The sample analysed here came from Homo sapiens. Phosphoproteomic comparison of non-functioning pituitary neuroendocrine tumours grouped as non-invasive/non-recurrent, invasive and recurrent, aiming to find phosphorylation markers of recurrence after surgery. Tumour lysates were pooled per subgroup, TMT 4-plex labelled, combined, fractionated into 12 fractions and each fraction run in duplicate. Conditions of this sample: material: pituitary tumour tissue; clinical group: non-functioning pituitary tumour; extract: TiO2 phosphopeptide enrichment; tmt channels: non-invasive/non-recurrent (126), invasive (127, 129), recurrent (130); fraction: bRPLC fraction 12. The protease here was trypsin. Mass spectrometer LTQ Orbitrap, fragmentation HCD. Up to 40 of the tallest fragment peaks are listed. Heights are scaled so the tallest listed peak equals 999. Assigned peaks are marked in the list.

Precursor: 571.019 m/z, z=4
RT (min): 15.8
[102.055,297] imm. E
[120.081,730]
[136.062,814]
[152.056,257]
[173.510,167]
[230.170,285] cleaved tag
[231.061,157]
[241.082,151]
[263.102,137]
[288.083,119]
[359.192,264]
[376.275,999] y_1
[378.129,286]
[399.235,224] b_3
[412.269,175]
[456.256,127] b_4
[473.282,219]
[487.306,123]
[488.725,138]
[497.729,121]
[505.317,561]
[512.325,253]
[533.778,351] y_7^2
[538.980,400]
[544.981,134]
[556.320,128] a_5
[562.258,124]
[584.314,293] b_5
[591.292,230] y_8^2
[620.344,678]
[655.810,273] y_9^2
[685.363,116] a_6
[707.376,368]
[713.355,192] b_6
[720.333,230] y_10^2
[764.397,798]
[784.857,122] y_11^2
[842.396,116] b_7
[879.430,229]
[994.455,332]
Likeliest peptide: RLEGQEEEEDNRDSSMK(tmt) (99%)
Modifications: a TMT 6/10/11-plex tag on K17
Calculated mass: 2280.0491 Da
Backbone bonds with an ion: 9 of 16
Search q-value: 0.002
Source protein: Chromogranin-A (CHGA, P10645)
Organism: Homo sapiens
Neutral mass: 2280.047 Da